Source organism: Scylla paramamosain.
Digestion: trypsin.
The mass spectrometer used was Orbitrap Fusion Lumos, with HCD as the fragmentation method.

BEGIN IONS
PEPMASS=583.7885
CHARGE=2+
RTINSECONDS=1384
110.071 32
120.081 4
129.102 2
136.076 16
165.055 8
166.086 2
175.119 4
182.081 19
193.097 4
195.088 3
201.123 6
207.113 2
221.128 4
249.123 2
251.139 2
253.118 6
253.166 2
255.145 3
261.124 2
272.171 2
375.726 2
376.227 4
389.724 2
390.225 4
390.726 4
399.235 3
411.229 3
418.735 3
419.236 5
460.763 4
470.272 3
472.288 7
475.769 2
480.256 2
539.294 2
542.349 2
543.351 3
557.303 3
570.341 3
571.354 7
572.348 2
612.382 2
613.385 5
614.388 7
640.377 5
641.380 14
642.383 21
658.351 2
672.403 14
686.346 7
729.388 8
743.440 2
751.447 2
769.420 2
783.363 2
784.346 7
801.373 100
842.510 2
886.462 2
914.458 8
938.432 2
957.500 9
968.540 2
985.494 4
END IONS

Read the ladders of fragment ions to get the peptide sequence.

Precursor neutral mass is 1165.562 Da (m/z 583.7885, charge state 2+).

The b-ion series, read from the N-terminus, with a start of 1.007 (one proton):
b 399.235: +398.228 = residues not identified by this step
b 470.272: +71.037 = A
b 557.303: +87.031 = S
b 686.346: +129.043 = E
b 801.373: +115.027 = D
b 914.458: +113.085 = L/I
b 985.494: +71.036 = A
Mass difference, last b ion to MH+ minus H2O: 163.07 = Y

Result: [gap 398.228]ASEDLAY, incomplete where a mass is shown. Mass does not tell L from I, so L stands for either.

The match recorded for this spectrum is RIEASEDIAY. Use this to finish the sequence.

398.228 Da is RIE, whose residues add up to 398.228.
Calculated mass 1165.562 Da; observed 1165.562 Da.

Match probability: 0.99
Annotated peaks: {"Y immonium": 136.076, "y1": 182.081, "y2": 253.118, "b2-NH3": 253.166, "b3": 399.235, "b4": 470.272, "b5-H2O": 539.294, "b5": 557.303, "a6": 658.351, "b6": 686.346, "b7-H2O": 783.363, "b7-NH3": 784.346, "b7": 801.373, "a8": 886.462, "b8": 914.458, "a9": 957.500, "b9": 985.494}